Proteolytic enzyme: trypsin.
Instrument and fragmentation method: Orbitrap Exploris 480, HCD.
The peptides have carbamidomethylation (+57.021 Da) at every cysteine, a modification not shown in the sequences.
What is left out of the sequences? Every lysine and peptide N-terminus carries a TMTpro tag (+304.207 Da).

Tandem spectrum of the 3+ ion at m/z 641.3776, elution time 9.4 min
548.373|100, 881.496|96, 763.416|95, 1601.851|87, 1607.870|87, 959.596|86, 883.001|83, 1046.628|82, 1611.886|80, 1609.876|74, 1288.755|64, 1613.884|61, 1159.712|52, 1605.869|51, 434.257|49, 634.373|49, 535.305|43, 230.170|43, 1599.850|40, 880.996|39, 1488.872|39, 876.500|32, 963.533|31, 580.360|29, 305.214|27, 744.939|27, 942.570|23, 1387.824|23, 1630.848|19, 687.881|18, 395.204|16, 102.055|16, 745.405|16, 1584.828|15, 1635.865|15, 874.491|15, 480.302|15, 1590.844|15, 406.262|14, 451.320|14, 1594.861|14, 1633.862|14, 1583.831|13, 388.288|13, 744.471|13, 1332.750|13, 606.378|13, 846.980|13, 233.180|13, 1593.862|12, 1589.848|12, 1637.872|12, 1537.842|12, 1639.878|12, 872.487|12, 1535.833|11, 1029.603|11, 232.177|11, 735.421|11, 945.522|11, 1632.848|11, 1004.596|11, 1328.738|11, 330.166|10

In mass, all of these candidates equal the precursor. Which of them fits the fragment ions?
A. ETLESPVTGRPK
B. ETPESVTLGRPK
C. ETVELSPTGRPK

Answer C: ETVELSPTGRPK.

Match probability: 99%
Fragment ions: imm. E = 102.055; tag ion = 305.214; internal TVE = 330.166; a1 = 406.262; b1 = 434.257; y1 = 451.320; y6^2+ = 480.302; b2 = 535.305; y2 = 548.373; y8^2+ = 580.360; a3 = 606.378; b3 = 634.373; b10^2+ = 687.881; a4 = 735.421; y4-17 = 744.471; y11^2+ = 744.939; b4-18 = 745.405; b4 = 763.416; b5 = 876.500; y6-17 = 942.570; b6-18 = 945.522; y6 = 959.596; b6 = 963.533; y7-17 = 1029.603; y7 = 1046.628; y8 = 1159.712; y9 = 1288.755; y10 = 1387.824; y11 = 1488.872